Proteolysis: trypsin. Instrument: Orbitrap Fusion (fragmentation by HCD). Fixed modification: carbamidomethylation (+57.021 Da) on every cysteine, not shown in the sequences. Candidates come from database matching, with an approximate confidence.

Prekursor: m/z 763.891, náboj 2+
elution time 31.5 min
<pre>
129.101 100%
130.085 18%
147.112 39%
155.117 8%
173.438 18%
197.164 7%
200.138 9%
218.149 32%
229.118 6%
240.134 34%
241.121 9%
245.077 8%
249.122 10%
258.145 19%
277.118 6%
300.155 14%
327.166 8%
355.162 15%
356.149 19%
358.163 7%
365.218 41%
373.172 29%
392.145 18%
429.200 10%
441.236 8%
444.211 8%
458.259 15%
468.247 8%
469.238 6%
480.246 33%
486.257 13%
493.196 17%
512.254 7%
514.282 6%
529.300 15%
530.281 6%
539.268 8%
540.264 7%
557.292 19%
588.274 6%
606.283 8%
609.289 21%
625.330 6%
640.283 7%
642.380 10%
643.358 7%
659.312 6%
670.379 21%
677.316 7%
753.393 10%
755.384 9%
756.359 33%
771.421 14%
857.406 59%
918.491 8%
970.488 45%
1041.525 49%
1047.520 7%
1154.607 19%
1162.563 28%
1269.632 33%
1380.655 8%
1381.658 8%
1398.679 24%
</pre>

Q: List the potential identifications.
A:
1. KEDLALTFEDFAK (0.99)

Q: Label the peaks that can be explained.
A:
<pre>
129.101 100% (y1-H2O)
130.085 18% (y1-NH3)
147.112 39% (y1)
155.117 8% (?)
173.438 18% (?)
197.164 7% (?)
200.138 9% (y2-H2O)
218.149 32% (y2)
229.118 6% (int. DL)
240.134 34% (b2-H2O)
241.121 9% (b2-NH3)
245.077 8% (int. ED)
249.122 10% (int. TF)
258.145 19% (b2)
277.118 6% (int. FE)
300.155 14% (int. DLA)
327.166 8% (?)
355.162 15% (b3-H2O)
356.149 19% (b3-NH3)
358.163 7% (int. EDL)
365.218 41% (y3)
373.172 29% (b3)
392.145 18% (int. FED)
429.200 10% (y7 2+)
441.236 8% (?)
444.211 8% (?)
458.259 15% (a4)
468.247 8% (b4-H2O)
469.238 6% (b4-NH3)
480.246 33% (y4)
486.257 13% (b4)
493.196 17% (int. TFED)
512.254 7% (y9-H2O 2+)
514.282 6% (?)
529.300 15% (a5)
530.281 6% (?)
539.268 8% (?)
540.264 7% (b5-NH3)
557.292 19% (b5)
588.274 6% (?)
606.283 8% (?)
609.289 21% (y5)
625.330 6% (?)
640.283 7% (?)
642.380 10% (a6)
643.358 7% (?)
659.312 6% (?)
670.379 21% (b6)
677.316 7% (?)
753.393 10% (?)
755.384 9% (p-NH3 2+)
756.359 33% (y6)
771.421 14% (b7)
857.406 59% (y7)
918.491 8% (b8)
970.488 45% (y8)
1041.525 49% (y9)
1047.520 7% (b9)
1154.607 19% (y10)
1162.563 28% (b10)
1269.632 33% (y11)
1380.655 8% (b12)
1381.658 8% (y12-NH3)
1398.679 24% (y12)
</pre>

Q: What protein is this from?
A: ABC transporter, solute-binding protein (HMPREF0397_0121, D5RA86), residues 155 to 167.

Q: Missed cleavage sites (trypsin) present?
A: n = 1; after K1.